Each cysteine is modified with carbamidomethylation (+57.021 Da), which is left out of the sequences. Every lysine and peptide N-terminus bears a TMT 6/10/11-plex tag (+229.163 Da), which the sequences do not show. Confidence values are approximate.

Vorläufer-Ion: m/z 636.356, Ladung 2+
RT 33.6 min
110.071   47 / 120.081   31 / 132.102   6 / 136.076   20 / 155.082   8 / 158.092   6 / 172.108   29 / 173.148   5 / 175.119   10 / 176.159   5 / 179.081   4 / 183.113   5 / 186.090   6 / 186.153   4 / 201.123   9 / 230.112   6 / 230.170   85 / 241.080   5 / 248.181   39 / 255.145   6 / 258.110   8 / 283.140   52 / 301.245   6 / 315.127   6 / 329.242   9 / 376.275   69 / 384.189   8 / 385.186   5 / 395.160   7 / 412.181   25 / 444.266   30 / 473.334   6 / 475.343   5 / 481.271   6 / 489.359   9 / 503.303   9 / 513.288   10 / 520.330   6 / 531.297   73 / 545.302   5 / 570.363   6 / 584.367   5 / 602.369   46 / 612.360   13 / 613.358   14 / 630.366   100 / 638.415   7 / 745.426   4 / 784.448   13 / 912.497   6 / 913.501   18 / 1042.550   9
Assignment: VDSVPGQEVL (99%)
Molecular formula: C53[13C]4H95N12[15N]O19; Bond coverage: 8 of 9; Protein: Retinol-binding protein 3 (RBP3, P10745); Position in protein: 135-144; Organism: Homo sapiens; Order taken from the database: E8-V9
Assignments:
y1 +L	132.10
y5	545.30
b1 +V	329.24
b2 +D	444.27
b3 +S	531.30
b4 +V	630.37
b6 +PG	784.45
b7 +Q	912.50
b3-H2O	513.29
b4-H2O	612.36
a1	301.25
a3	503.30
a4	602.37
int(PGQ)	283.14
int(PGQE)	412.18
whole tag	230.17

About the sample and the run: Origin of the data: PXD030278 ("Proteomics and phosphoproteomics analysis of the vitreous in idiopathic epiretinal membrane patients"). Taxon: Homo sapiens. Proteolytic enzyme: trypsin. Fragmentation was carried out by HCD, with Orbitrap Exploris 480 as the instrument.